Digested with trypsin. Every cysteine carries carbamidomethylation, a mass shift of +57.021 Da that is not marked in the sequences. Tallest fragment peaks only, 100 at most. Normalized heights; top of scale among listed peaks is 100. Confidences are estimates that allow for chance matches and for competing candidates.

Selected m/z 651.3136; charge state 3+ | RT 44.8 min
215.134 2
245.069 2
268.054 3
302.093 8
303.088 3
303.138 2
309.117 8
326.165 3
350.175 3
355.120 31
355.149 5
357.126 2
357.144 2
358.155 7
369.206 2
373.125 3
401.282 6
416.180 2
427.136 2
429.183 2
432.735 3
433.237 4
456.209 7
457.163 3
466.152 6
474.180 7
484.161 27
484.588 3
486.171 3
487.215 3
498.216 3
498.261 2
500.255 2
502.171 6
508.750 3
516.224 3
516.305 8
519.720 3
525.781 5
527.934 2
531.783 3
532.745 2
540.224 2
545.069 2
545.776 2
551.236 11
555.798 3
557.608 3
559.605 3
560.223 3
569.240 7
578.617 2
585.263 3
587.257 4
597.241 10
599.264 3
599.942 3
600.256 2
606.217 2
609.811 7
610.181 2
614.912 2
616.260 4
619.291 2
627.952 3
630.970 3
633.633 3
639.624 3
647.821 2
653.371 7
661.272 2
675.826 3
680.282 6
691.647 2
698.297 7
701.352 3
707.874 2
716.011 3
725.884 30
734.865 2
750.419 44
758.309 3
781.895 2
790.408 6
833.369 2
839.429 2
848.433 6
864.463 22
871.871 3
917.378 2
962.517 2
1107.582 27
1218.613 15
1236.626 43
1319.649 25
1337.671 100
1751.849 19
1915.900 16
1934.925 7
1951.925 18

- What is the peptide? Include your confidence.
  EAGDELTEGSVNPHDILR
Certainty: 99%

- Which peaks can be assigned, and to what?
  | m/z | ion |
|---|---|
| 401.282 | y3 +ILR |
| 516.305 | y4 +D |
| 653.371 | y5 +H |
| 750.419 | y6 +P |
| 864.463 | y7 +N |
| 432.735 | y7^2 |
| 525.781 | y9^2 +SV |
| 1107.582 | y10 +G |
| 1236.626 | y11 +E |
| 1337.671 | y12 +T |
| 725.884 | y13^2 +L |
| 790.408 | y14^2 +E |
| 1751.849 | y16 +GD |
| 502.171 | b5 |
| 545.776 | y10-NH3^2 |
| 1218.613 | y11-H2O |
| 609.811 | y11-H2O^2 |
| 1319.649 | y12-H2O |
| 781.895 | y14-NH3^2 |
| 355.120 | b4-H2O |
| 484.161 | b5-H2O |
| 597.241 | b6-H2O |
| 698.297 | b7-H2O |
| 474.180 | a5 |
| 1951.925 | prec |
| 358.155 | int(DEL) |

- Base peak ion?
  m/z 1337.671 is due to y12, that is, the last 12 residues (TEGSVNPHDILR), charge 1+.

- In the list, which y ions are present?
  y3, y4, y5, y6, y7, y9, y10, y11, y12, y13, y14 and y16.

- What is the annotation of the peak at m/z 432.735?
  m/z 432.735 is due to y7^2, that is, the last 7 residues (NPHDILR), charge 2+.

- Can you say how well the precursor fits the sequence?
  The theoretical m/z is 651.3167, which gives an error of -4.8 ppm.